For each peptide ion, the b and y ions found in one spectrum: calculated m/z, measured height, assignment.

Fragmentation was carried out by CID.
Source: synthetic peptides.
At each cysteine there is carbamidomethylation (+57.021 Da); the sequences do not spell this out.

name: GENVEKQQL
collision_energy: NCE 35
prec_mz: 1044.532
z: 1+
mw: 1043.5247
mz: [301.114, 388.219, 400.183, 516.314, 529.225, 645.357, 657.320, 744.425, 785.379, 858.468, 913.437]
height: [20, 10, 70, 240, 220, 190, 120, 70, 999, 260, 719]
assignment: ["b3", "y3", "b4", "y4", "b5", "y5", "b6", "y6", "b7", "y7", "b8"]

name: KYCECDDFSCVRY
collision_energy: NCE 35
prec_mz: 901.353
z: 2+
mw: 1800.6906
mz: [292.166, 338.182, 437.251, 452.196, 581.239, 597.281, 684.313, 741.269, 755.773, 810.816, 831.382, 837.305, 856.296, 946.409, 971.323, 1061.436, 1118.392, 1205.424, 1221.466, 1350.509, 1365.454, 1464.523, 1510.540, 1673.603]
height: [30, 90, 60, 40, 50, 160, 340, 40, 60, 290, 999, 180, 639, 659, 569, 240, 90, 70, 500, 310, 40, 70, 440, 260]
assignment: ["b2", "y2", "y3", "b3", "b4", "y4", "y5", "b5", "y11²⁺", "b12²⁺", "y6", "y12²⁺", "b6", "y7", "b7", "y8", "b8", "b9", "y9", "y10", "b10", "b11", "y11", "y12"]

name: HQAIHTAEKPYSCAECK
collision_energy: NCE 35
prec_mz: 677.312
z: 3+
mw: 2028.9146
mz: [225.627, 266.125, 307.143, 337.162, 344.680, 380.198, 436.186, 444.720, 450.246, 459.178, 507.705, 508.767, 557.294, 571.752, 587.305, 636.273, 638.825, 667.254, 671.792, 688.353, 722.316, 754.286, 759.390, 762.357, 790.845, 847.387, 862.396, 882.906, 888.432, 917.349, 942.412, 946.935, 1014.402, 1016.527, 1142.497, 1271.539]
height: [29, 114, 171, 86, 57, 57, 86, 228, 86, 29, 200, 371, 86, 143, 200, 114, 114, 57, 200, 29, 86, 143, 114, 86, 171, 114, 400, 942, 314, 57, 171, 428, 999, 200, 114, 57]
assignment: ["b4²⁺", "b2", "y2", "b3", "b6²⁺", "b7²⁺", "y3", "b8²⁺", "b4", "y7²⁺", "y8²⁺", "b9²⁺", "b10²⁺", "y9²⁺", "b5", "y10²⁺", "b11²⁺", "y5", "y11²⁺", "b6", "y12²⁺", "y6", "b7", "b13²⁺", "y13²⁺", "y14²⁺", "b15²⁺", "y15²⁺", "b8", "y7", "b16²⁺", "y16²⁺", "y8", "b9", "y9", "y10"]

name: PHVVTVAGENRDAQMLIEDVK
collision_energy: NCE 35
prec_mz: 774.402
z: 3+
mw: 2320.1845
mz: [235.119, 246.181, 334.187, 361.208, 433.256, 490.251, 534.303, 580.812, 581.295, 603.335, 633.372, 638.326, 673.844, 704.409, 716.419, 737.873, 761.430, 803.394, 809.399, 844.917, 847.459, 859.936, 890.473, 894.451, 916.478, 944.975, 975.518, 980.999, 994.510, 1004.516, 1038.513, 1044.044, 1046.555, 1088.047, 1112.573, 1161.582]
height: [140, 40, 60, 30, 40, 30, 20, 30, 20, 20, 30, 20, 20, 40, 120, 80, 30, 50, 140, 160, 20, 110, 20, 130, 100, 330, 20, 30, 779, 20, 200, 999, 50, 30, 40, 10]
assignment: ["b2", "y2", "b3", "y3", "b4", "y4", "b5", "b11²⁺", "y10²⁺", "y5", "b6", "b12²⁺", "b13²⁺", "b7", "y6", "b14²⁺", "b8", "b15²⁺", "y14²⁺", "y15²⁺", "y7", "b16²⁺", "b9", "y16²⁺", "b17²⁺", "y17²⁺", "y8", "b18²⁺", "y18²⁺", "b10", "b19²⁺", "y19²⁺", "y9", "b20²⁺", "y20²⁺", "y10"]

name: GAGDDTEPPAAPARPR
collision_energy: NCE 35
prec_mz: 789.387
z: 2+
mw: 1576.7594
mz: [272.172, 416.141, 418.248, 466.775, 499.310, 531.296, 581.820, 596.363, 639.333, 646.231, 667.400, 696.847, 725.358, 738.437, 760.876, 835.490, 911.374, 932.542, 982.411, 1306.602, 1403.655]
height: [30, 20, 110, 999, 20, 30, 719, 150, 639, 60, 70, 30, 100, 30, 20, 60, 20, 400, 70, 50, 10]
assignment: ["y2", "b5", "y8²⁺", "y9²⁺", "y4", "y10²⁺", "y11²⁺", "y5", "y12²⁺", "b7", "y6", "y13²⁺", "y14²⁺", "y7", "y15²⁺", "y8", "b10", "y9", "b11", "b14", "b15"]

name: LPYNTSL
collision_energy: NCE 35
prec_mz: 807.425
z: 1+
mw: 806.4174
mz: [320.182, 374.207, 434.225, 488.250, 589.298, 597.288, 676.330, 694.341]
height: [60, 280, 100, 759, 989, 170, 559, 999]
assignment: ["y3", "b3", "y4", "b4", "b5", "y5", "b6", "y6"]

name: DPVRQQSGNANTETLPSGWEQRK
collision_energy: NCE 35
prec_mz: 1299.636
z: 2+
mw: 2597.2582
mz: [987.501, 1193.597, 1201.632, 1226.584]
height: [200, 400, 200, 999]
assignment: ["y8", "y21²⁺", "y10", "b22²⁺"]

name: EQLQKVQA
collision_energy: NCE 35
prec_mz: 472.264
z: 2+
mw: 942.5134
mz: [218.114, 223.142, 258.108, 317.182, 343.713, 363.711, 371.193, 407.743, 427.740, 445.277, 499.251, 573.336, 627.346, 686.420, 726.414]
height: [462, 37, 130, 166, 259, 185, 92, 37, 759, 999, 37, 518, 19, 407, 166]
assignment: ["y2", "y4²⁺", "b2", "y3", "y6²⁺", "b6²⁺", "b3", "y7²⁺", "b7²⁺", "y4", "b4", "y5", "b5", "y6", "b6"]